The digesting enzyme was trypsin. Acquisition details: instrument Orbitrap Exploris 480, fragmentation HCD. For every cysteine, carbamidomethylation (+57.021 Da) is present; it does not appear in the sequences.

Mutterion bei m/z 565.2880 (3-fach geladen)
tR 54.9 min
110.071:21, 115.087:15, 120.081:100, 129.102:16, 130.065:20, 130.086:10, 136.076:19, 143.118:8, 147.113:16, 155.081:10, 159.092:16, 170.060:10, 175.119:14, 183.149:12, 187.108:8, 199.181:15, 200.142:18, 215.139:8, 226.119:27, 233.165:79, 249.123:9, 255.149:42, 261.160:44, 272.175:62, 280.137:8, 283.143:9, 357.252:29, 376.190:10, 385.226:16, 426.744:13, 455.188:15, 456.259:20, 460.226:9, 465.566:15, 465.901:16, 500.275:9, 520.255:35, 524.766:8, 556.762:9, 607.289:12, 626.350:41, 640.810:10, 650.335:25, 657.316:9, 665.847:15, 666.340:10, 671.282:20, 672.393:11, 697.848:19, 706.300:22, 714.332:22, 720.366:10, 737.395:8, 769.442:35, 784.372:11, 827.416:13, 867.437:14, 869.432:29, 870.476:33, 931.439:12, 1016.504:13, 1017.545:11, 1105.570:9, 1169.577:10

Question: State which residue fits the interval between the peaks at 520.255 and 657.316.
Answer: The spacing comes out at 137.061. That corresponds to histidine (H), residue mass 137.059.

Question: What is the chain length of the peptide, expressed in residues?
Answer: 14 amino acid residues.

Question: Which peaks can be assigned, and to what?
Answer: 110.071 imm H, 159.092 imm W, 175.119 y1, 272.175 a2, 456.259 y4-64, 465.566 y12^3, 465.901 y12^3+i, 520.255 y4, 640.810 y11-17^2, 650.335 y6-64, 657.316 y5, 665.847 y12-64^2, 697.848 y12^2, 714.332 y6, 827.416 y7, 867.437 b7, 1105.570 y10-64, 1169.577 y10

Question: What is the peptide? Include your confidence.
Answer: WLPQNDLLGHPM(ox)TR 0.99